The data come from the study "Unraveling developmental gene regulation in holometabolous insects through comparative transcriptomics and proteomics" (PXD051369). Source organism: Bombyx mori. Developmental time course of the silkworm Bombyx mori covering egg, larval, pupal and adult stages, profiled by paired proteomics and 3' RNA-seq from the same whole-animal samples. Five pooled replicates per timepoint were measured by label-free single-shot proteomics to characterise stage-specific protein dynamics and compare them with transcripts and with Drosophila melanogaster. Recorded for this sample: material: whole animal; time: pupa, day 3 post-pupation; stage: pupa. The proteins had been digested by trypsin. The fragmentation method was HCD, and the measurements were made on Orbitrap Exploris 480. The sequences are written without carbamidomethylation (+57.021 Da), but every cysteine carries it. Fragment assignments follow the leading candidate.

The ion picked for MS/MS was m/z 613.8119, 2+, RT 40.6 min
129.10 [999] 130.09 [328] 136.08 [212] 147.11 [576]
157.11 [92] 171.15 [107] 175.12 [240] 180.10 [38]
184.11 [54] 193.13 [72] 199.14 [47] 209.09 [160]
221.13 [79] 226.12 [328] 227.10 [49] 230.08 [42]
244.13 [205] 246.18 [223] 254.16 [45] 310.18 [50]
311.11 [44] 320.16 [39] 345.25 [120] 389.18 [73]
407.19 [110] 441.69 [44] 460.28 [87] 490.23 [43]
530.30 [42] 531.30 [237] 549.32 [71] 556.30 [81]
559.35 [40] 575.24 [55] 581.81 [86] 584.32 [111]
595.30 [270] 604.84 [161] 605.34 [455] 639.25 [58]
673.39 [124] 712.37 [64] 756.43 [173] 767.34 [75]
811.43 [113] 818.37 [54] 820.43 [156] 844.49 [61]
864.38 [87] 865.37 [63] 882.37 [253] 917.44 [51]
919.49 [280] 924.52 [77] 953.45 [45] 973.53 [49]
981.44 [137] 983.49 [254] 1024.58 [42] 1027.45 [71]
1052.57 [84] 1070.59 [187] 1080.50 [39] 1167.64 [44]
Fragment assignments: y1 (147.11), y2 (246.18), y3 (345.25), y4 (460.28), y5 (559.35), y6 (673.39), y7 (820.43), y8 (983.49), y9²⁺ (556.30), b2 (244.13), b3 (407.19), b6 (767.34), b7 (882.37), b7²⁺ (441.69), b8 (981.44), b9 (1080.50), y1-H2O (129.10), y1-NH3 (130.09), y7-CH4SO (756.43), y8-CH4SO (919.49), b2-H2O (226.12), b2-NH3 (227.10), b3-H2O (389.18), b4-CH4SO (490.23), b7-CH4SO (818.37), b8-CH4SO (917.44), a8 (953.45), parent-CH4SO²⁺ (581.81), int. VV-CO (171.15), int. VV (199.14), int. YM(+15.99) (311.11), immonium Y (136.08)
Suggested sequence: DKYM(+15.99)NVDVVK
Est. probability: 99%
Chemical formula: C53H87N13O18S | Calculated mass: 1225.6013 Da | Explained intensity: 62% | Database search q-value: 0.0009 | Peptide ends: one end was not made by the enzyme